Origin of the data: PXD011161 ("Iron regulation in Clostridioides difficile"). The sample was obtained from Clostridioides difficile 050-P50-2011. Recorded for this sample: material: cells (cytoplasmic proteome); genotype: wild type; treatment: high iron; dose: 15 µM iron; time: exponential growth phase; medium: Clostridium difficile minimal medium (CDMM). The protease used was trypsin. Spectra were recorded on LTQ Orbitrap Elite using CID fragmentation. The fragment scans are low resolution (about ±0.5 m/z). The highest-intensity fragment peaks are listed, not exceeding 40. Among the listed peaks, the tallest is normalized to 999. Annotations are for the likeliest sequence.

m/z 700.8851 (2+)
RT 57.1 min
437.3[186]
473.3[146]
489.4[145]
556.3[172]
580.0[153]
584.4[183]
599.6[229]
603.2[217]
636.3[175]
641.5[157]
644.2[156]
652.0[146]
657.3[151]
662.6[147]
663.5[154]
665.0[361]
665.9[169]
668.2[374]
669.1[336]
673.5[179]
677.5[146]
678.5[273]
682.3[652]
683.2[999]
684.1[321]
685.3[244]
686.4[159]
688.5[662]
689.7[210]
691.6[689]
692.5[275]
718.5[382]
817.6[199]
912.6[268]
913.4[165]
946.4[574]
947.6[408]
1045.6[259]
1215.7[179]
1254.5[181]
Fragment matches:
437.3,b4-H2O
489.4,y5
556.3,a5
580.0,y11^2
584.4,b5
691.6,parent-H2O^2
718.5,y7
817.6,y8
912.6,b8
946.4,y9
947.6,y9 iso1
1045.6,y10
Peptide call: EILVEVDNTIGAK, probability 99%
Modified residues: none
Elemental formula: C61H105N15O22
Monoisotopic mass: 1399.7559 Da
Intensity explained: 32%
Cleavages seen: 6 of 12
Stretches of unproven order: E1-I2, D7-N8, T9-K13